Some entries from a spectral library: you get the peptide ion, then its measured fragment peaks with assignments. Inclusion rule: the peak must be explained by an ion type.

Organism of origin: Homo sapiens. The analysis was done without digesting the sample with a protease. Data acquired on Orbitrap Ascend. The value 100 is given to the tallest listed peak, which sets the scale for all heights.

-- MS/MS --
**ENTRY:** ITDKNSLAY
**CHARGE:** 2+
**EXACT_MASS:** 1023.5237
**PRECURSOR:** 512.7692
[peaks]
136.076	44 Y immonium
182.081	100 y1
187.144	27 a2
215.139	15 b2
253.118	47 y2
315.167	8 int NSL
386.203	6 int NSLA
453.236	17 y4
572.306	6 b5
631.342	10 a6
641.325	10 b6-H2O
642.313	7 b6-NH3
659.336	42 b6
744.425	48 a7
754.411	14 b7-H2O
755.397	11 b7-NH3
772.420	49 b7
810.400	58 y7
815.460	21 a8
825.448	12 b8-H2O
826.435	14 b8-NH3
843.458	63 b8
911.448	72 y8
Confidence in the match: 0.99

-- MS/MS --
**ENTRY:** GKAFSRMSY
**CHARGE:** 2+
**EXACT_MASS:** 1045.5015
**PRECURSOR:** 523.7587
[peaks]
120.081	4 F immonium
136.076	21 Y immonium
169.098	4 b2-NH3
182.082	6 y1
186.124	21 b2
200.139	11 int KA
239.150	6 b3-H2O
251.103	4 y2-H2O
257.161	5 b3
269.113	4 y2
643.287	14 y5
790.356	45 y6
861.393	100 y7
989.485	4 y8
1046.508	61 parent
Confidence in the match: 0.99